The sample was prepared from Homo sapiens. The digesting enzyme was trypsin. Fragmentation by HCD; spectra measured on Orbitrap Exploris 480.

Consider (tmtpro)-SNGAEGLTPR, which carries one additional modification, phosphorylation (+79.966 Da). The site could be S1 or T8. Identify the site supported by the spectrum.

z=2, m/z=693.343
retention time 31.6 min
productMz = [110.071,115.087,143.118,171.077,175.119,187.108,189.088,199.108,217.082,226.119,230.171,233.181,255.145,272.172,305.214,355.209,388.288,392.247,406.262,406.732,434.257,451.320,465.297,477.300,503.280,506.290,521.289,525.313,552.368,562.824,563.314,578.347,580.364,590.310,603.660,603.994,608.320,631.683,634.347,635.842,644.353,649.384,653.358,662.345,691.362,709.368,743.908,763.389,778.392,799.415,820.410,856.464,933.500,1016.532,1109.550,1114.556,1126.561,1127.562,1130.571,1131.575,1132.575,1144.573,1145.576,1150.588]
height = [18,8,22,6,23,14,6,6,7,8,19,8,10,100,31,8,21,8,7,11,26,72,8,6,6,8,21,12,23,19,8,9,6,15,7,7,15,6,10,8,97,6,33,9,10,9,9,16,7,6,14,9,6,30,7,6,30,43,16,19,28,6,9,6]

T8 bears the modification, and the peptide is (tmtpro)-SNGAEGLT(ph)PR. Modification at T8 explains b(4) at 634.347, b(5) at 763.389 and b(6) at 820.410; modification at S1 does not.

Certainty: 99%
Ion assignments: y(2) (272.172), prec-H3PO4 2+ (644.353), intact tag (305.214), b(8)-H3PO4 (1016.532), y(1) (175.119), b(5) (763.389), b(6) (820.410), y(5)-H3PO4 (525.313), y(2)-NH3 (255.145), b(4) (634.347), b(3) (563.314), b(1) (392.247), b(2) (506.290), y(3)-H3PO4 (355.209), b(7) (933.500)